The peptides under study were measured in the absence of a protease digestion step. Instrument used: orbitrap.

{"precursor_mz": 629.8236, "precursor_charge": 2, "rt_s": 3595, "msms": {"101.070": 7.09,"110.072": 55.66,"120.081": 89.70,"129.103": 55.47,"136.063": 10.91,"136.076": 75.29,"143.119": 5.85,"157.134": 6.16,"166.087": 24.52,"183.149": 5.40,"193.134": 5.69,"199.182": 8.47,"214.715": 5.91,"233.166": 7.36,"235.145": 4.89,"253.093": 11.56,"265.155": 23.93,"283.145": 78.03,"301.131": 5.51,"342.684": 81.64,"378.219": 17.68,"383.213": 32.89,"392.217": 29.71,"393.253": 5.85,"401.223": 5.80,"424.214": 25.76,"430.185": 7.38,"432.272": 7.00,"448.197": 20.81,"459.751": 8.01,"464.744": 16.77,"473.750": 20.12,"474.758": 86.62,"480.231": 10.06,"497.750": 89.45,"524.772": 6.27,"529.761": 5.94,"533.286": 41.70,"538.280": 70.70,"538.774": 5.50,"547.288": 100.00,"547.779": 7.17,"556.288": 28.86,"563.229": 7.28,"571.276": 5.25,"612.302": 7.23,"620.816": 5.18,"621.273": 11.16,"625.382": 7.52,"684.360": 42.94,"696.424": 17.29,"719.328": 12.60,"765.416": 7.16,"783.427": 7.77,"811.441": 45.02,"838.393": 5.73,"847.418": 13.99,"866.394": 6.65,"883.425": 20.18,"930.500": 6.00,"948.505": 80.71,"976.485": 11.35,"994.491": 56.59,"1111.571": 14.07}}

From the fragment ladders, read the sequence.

The neutral mass calculated from the precursor m/z 629.8236 and charge 2+ is 1257.633 Da.

Start at 19.018 (water plus a proton) and follow the y series from the C-terminus:
y1 166.087: +147.069 = F
y2 265.155: +99.068 = V
y3 393.253: +128.098 = K
y5 696.424: +303.171 = possibly F + R (order not shown)
y6 811.441: +115.017 = D
y7 948.505: +137.064 = H
y8 1111.571: +163.066 = Y
Intact peptide (MH+) less the final y ion: 147.07 = F

b ladder as read from the N-terminus, with a proton (1.007) as the base:
b(n) 448.197: +447.190 = unidentified residues
b(n) 563.229: +115.032 = D
b(n) 719.328: +156.099 = R
b(n) 866.394: +147.066 = F
b(n) 994.491: +128.097 = K
Spacing between the final b ion and MH+ minus water: 246.14 = possibly F + V (order not shown)

The matching sequence is FYHDRFKVF, which has a calculated mass of 1257.629 Da.

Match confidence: firm, 99%
Peak assignments: 547.288 b8(2+) | 120.081 imm(F) | 497.750 b7(2+) | 474.758 y7(2+) | 948.505 y7 | 283.145 a2 | 136.076 imm(Y) | 538.280 b8-H2O(2+) | 994.491 b7 | 110.072 imm(H) | 811.441 y6 | 556.288 y8(2+) | 166.087 y1 | 265.155 y2 | 448.197 b3 | 696.424 y5 | 1111.571 y8 | 719.328 b5 | 253.093 internal HD | 976.485 b7-H2O | 430.185 b3-H2O | 563.229 b4 | 547.779 y8-NH3(2+) | 432.272 internal RFK | 866.394 b6 | 930.500 y7-H2O | 393.253 y3 | 301.131 internal YH | 538.774 b8-NH3(2+) | 620.816 prec-H2O(2+)